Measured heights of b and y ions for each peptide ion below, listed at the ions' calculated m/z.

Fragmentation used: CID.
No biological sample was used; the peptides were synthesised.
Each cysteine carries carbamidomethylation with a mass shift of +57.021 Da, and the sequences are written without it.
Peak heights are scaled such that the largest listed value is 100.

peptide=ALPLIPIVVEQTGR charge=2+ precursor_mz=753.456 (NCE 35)
232.140 (1) (y2)
282.181 (2) (b3)
333.188 (1) (y3)
394.717 (1) (y7²⁺)
395.265 (13) (b4)
451.259 (1) (y8²⁺)
461.247 (2) (y4)
499.785 (1) (y9²⁺)
508.349 (36) (b5)
556.327 (1) (y10²⁺)
590.289 (3) (y5)
605.402 (1) (b6)
661.396 (100) (y12²⁺)
689.358 (3) (y6)
718.486 (1) (b7)
788.426 (1) (y7)
817.555 (2) (b8)
901.510 (1) (y8)
916.623 (2) (b9)
998.563 (75) (y9)
1045.666 (1) (b10)
1111.647 (3) (y10)
1173.724 (1) (b11)
1224.731 (1) (y11)
1274.772 (2) (b12)
1321.784 (1) (y12)
1331.793 (1) (b13)

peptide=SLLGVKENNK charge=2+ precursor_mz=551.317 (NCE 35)
201.123 (21) (b2)
261.156 (3) (y2)
314.207 (7) (b3)
316.672 (2) (y5²⁺)
364.221 (4) (b7²⁺)
366.206 (2) (y6²⁺)
371.229 (9) (b4)
375.199 (11) (y3)
394.717 (21) (y7²⁺)
421.243 (1) (b8²⁺)
451.259 (100) (y8²⁺)
470.297 (11) (b5)
478.264 (1) (b9²⁺)
504.241 (17) (y4)
507.801 (11) (y9²⁺)
598.392 (3) (b6)
632.336 (38) (y5)
727.435 (10) (b7)
731.405 (14) (y6)
788.426 (68) (y7)
841.478 (6) (b8)
901.510 (32) (y8)
955.521 (11) (b9)
1014.594 (1) (y9)

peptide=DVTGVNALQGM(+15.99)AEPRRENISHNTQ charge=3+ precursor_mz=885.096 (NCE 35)
248.124 (1) (y2)
293.633 (1) (y5²⁺)
316.150 (1) (b3)
350.175 (1) (y6²⁺)
362.167 (1) (y3)
373.172 (4) (b4)
407.196 (1) (y7²⁺)
472.240 (5) (b5)
499.226 (1) (y4)
549.768 (1) (y9²⁺)
586.258 (3) (y5)
586.283 (3) (b6)
627.819 (1) (y10²⁺)
657.320 (4) (b7)
676.345 (18) (y11²⁺)
699.342 (1) (y6)
740.866 (4) (y12²⁺)
770.404 (2) (b8)
776.385 (5) (y13²⁺)
778.380 (2) (b15²⁺)
813.385 (1) (y7)
856.431 (3) (b16²⁺)
878.413 (1) (y15²⁺)
898.463 (1) (b9)
920.952 (2) (b17²⁺)
942.428 (16) (y8)
942.443 (16) (y16²⁺)
955.484 (1) (b10)
977.974 (1) (b18²⁺)
998.984 (31) (y17²⁺)
1034.503 (30) (y18²⁺)
1034.516 (30) (b19²⁺)
1091.525 (100) (y19²⁺)
1098.529 (1) (y9)
1102.520 (1) (b11)
1141.059 (13) (y20²⁺)
1146.561 (13) (b21²⁺)
1169.569 (42) (y21²⁺)
1173.557 (10) (b12)
1203.583 (9) (b22²⁺)
1220.093 (46) (y22²⁺)
1254.106 (5) (b23²⁺)
1254.630 (4) (y10)
1269.628 (1) (y23²⁺)
1302.599 (3) (b13)
1351.682 (1) (y11)
1480.725 (1) (y12)
1551.762 (1) (y13)
1698.798 (1) (y14)

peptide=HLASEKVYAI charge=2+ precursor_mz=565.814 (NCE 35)
203.139 (5) (y2)
251.150 (74) (b2)
297.186 (1) (y5²⁺)
322.187 (8) (b3)
333.682 (1) (b6²⁺)
366.202 (7) (y3)
383.216 (7) (b7²⁺)
405.224 (6) (y7²⁺)
409.219 (5) (b4)
464.748 (38) (b8²⁺)
497.284 (3) (y9²⁺)
500.267 (72) (b9²⁺)
538.262 (18) (b5)
593.366 (3) (y5)
666.357 (15) (b6)
722.408 (4) (y6)
765.425 (18) (b7)
809.440 (19) (y7)
880.477 (100) (y8)
928.489 (12) (b8)
993.562 (16) (y9)
999.526 (5) (b9)